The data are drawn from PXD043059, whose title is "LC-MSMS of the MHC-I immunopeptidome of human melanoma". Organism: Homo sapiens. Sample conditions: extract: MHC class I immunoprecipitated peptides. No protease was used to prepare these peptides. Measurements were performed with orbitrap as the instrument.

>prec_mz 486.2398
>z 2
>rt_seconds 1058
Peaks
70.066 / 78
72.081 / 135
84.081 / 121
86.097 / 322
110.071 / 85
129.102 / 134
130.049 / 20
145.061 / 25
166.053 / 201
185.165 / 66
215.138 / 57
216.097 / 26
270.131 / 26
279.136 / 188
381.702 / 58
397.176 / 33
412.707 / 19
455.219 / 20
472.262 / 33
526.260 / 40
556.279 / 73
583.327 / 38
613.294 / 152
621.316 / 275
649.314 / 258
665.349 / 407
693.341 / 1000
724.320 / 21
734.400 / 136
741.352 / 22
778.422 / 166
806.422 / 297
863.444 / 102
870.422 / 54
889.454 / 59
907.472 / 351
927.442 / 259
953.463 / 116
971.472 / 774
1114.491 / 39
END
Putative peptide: TPRSGGHLM[Oxidation], probability 0.98
Modifications: oxidation on M9
Calculated monoisotopic mass: 970.4654 Da
Mass error: -0.4 ppm
Share of listed intensity explained: 57%
Backbone bonds with an ion: 4 of 8
Protein's organism: Homo sapiens
Observed mass: 970.465 Da
Peak assignments: 693.341 -> b7, 971.472 -> parent, 665.349 -> a7, 86.097 -> immonium L/I, 806.422 -> b8, 166.053 -> y1, 279.136 -> y2, 110.071 -> immonium H, 70.066 -> immonium P, 556.279 -> b6, 215.138 -> y2-CH4SO, 870.422 -> y8, 270.131 -> b6-NH3(2+)